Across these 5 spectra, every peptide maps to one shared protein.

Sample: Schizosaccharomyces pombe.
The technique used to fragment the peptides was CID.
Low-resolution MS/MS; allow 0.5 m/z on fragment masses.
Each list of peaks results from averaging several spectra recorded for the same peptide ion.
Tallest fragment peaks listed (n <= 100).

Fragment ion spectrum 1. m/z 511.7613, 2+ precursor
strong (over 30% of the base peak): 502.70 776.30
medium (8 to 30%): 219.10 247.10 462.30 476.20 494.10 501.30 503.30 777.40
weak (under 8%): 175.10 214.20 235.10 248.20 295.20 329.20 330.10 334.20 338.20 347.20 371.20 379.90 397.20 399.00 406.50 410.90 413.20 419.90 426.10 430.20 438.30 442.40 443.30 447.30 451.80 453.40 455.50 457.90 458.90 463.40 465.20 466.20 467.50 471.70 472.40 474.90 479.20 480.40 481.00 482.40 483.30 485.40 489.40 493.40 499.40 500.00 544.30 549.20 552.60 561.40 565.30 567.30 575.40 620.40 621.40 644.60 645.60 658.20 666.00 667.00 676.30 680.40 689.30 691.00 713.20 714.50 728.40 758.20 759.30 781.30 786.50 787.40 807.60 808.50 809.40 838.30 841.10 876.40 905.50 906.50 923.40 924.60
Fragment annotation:
347.20	y3
575.40	y5
689.30	y6
776.30	y7
923.40	y8
247.10	b2
219.10	a2
462.30	y4 or y8^2+
502.70	p-H2O^2+
777.40	y7 isotope
924.60	y8 isotope
Possible peptides:
  VFSNIDAEK - 0.99

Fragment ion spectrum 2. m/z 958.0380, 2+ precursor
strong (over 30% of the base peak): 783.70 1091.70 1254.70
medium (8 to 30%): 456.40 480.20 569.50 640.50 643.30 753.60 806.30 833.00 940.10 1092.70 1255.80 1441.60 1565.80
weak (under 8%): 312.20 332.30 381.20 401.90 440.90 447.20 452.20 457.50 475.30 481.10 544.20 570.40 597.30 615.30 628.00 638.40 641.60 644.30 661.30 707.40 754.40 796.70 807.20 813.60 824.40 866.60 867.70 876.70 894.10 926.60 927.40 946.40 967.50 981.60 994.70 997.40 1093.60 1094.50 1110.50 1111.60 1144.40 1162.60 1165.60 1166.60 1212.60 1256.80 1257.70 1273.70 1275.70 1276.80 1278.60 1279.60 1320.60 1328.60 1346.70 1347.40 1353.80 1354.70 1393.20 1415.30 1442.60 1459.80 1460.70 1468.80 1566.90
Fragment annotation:
456.40	y4
569.50	y5
640.50	y6
753.60	y7
866.60	y8
994.70	y9
1091.70	y10
1254.70	y11
1353.80	y12
1468.80	y13
1565.80	y14
783.70	y14^2+
833.00	y15^2+
876.70	y16^2+
447.20	b4
661.30	b6
824.40	b7
1162.60	b10
1275.70	b11
1346.70	b12
1459.80	b13
544.20	b5-H2O
643.30	b6-H2O
806.30	b7-H2O
1328.60	b12-H2O
1441.60	b13-H2O
457.50	y4 isotope
570.40	y5 isotope
641.60	y6 isotope
644.30	b6-H2O isotope
754.40	y7 isotope
807.20	b7-H2O isotope
867.70	y8 isotope
1092.70	y10 isotope
1255.80	y11 isotope
1276.80	b11 isotope
1354.70	y12 isotope
1442.60	b13-H2O isotope
1460.70	b13 isotope
1566.90	y14 isotope
Possible peptides:
  YSVPDVYPQLLALPIAR - 0.99

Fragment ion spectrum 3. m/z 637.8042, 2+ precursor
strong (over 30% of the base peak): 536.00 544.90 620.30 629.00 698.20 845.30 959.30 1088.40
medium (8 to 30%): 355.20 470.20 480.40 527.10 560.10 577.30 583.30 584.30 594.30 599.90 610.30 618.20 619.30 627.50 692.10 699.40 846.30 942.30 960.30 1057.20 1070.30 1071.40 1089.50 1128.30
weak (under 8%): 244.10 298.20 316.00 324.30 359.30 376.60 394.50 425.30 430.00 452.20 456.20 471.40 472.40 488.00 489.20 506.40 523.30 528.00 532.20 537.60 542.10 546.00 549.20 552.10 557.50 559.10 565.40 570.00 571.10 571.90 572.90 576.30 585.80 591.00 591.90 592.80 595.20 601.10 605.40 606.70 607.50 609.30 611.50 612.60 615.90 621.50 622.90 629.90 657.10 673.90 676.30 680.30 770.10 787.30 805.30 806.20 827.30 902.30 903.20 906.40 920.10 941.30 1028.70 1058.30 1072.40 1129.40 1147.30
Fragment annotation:
355.20	y3
470.20	y4
583.30	y5
698.20	y6
845.30	y7
959.30	y8
480.40	y8^2+
1088.40	y9
544.90	y9^2+
594.30	y10^2+
316.00	b3
430.00	b4
577.30	b5
692.10	b6
805.30	b7
1057.20	b9
1128.30	b10
680.30	y6-H2O
827.30	y7-H2O
941.30	y8-H2O
942.30	y8-NH3
1070.30	y9-H2O
1071.40	y9-NH3
559.10	b5-H2O
560.10	b5-NH3
787.30	b7-H2O
903.20	b8-NH3
629.00	p-H2O^2+
471.40	y4 isotope
584.30	y5 isotope
806.20	b7 isotope
846.30	y7 isotope
960.30	y8 isotope
1058.30	b9 isotope
1072.40	y9-NH3 isotope
1089.50	y9 isotope
1129.40	b10 isotope
Possible peptides:
  SVENFDLDHAK - 0.99

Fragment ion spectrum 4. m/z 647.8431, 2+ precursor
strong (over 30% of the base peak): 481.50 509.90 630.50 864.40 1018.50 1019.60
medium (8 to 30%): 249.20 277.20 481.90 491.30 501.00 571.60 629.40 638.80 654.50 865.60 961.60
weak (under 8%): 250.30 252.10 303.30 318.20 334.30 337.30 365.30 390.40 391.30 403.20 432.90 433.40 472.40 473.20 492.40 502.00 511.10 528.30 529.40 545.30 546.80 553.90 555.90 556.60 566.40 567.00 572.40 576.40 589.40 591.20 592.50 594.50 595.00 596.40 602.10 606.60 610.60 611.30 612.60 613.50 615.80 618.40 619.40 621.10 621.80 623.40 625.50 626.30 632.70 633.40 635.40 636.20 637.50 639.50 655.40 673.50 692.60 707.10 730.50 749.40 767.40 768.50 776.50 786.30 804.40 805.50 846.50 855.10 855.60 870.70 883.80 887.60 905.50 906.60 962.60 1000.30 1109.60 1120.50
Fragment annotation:
303.30	y2
390.40	y3
491.30	y4
654.50	y5
767.40	y6
864.40	y7
432.90	y7^2+
961.60	y8
481.50	y8^2+
1018.50	y9
509.90	y9^2+
566.40	y10^2+
277.20	b2
334.30	b3
528.30	b5
804.40	b7
905.50	b8
501.00	y9-H2O^2+
623.40	b6-H2O
887.60	b8-H2O
249.20	a2
638.80	p-H2O^2+
391.30	y3 isotope
492.40	y4 isotope
529.40	b5 isotope
655.40	y5 isotope
768.50	y6 isotope
805.50	b7 isotope
865.60	y7 isotope
906.60	b8 isotope
962.60	y8 isotope
1019.60	y9 isotope
Possible peptides:
  YLGPPIYTSQR - 0.99

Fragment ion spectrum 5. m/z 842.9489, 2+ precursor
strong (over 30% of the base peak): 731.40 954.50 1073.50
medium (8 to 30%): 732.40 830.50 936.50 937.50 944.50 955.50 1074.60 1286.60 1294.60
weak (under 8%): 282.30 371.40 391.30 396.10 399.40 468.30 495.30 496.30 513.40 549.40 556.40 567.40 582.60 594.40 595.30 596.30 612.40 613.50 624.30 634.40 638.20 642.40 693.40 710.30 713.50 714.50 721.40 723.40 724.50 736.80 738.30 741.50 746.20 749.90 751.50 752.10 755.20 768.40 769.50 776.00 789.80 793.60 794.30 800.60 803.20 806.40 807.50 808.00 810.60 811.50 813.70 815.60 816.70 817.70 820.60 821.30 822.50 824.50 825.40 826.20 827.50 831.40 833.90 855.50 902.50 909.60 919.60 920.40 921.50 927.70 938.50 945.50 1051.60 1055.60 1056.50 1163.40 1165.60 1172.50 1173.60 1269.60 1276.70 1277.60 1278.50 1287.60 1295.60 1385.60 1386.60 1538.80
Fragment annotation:
391.30	y3
731.40	y6
830.50	y7
944.50	y8
1073.50	y9
1172.50	y10
1286.60	y11
693.40	y12^2+
749.90	y13^2+
513.40	b5
612.40	b6
741.50	b7
855.50	b8
954.50	b9
1294.60	b12
1538.80	b14
1055.60	y9-H2O
495.30	b5-H2O
594.40	b6-H2O
595.30	b6-NH3
723.40	b7-H2O
724.50	b7-NH3
936.50	b9-H2O
937.50	b9-NH3
1277.60	b12-NH3
833.90	p-H2O^2+
596.30	b6-NH3 isotope
613.50	b6 isotope
732.40	y6 isotope
831.40	y7 isotope
938.50	b9-NH3 isotope
945.50	y8 isotope
955.50	b9 isotope
1074.60	y9 isotope
1173.60	y10 isotope
1278.50	b12-NH3 isotope
1287.60	y11 isotope
1295.60	b12 isotope
Possible peptides:
  VSLVNVENVPNEPFK - 0.99

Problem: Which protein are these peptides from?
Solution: Lon protease homolog, mitochondrial (pim1, Q09769).

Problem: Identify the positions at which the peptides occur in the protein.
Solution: YSVPDVYPQLLALPIAR (153-169), VSLVNVENVPNEPFK (322-336), SVENFDLDHAK (529-539), YLGPPIYTSQR (840-850), VFSNIDAEK (1037-1045).

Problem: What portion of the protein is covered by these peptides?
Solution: 63/1067 residues (6%).